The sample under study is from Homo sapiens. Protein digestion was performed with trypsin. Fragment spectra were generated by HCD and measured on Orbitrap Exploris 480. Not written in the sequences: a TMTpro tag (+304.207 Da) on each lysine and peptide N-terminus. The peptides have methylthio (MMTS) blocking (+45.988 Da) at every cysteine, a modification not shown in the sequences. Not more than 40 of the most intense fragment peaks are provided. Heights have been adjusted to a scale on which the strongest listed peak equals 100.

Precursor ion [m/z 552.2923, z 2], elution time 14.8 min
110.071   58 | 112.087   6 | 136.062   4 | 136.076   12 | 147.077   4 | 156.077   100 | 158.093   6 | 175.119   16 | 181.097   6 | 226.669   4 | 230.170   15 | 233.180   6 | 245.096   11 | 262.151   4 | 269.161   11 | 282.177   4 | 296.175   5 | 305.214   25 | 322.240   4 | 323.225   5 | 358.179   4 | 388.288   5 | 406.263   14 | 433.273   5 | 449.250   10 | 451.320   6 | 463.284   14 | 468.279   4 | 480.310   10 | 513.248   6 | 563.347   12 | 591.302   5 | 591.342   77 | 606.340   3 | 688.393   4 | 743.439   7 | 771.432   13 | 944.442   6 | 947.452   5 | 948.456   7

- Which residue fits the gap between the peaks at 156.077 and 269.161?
  The spacing of 113.084 matches leucine or isoleucine (L/I), whose residue mass is 113.084.

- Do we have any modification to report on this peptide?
  Yes; oxidation on M5.

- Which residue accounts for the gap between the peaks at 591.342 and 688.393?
  Gap of 97.051 observed, consistent with residue mass 97.053 for proline (P).

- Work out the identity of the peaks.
  156.077 -> y1 +H, 269.161 -> y2 +I, 513.248 -> y4 +PM(+15.99), 406.263 -> b1 +T, 463.284 -> b2 +G, 591.342 -> b3 +Q, 688.393 -> b4 +P, 449.250 -> y4-CH4SO, 771.432 -> b5-CH4SO, 563.347 -> a3, 245.096 -> int(PM(+15.99)), 358.179 -> int(PM(+15.99)I), 110.071 -> imm. H, 305.214 -> tag ion

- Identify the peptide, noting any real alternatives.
  TGQPM(+15.99)IH (0.99)

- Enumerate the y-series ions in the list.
  y1, y2 and y4.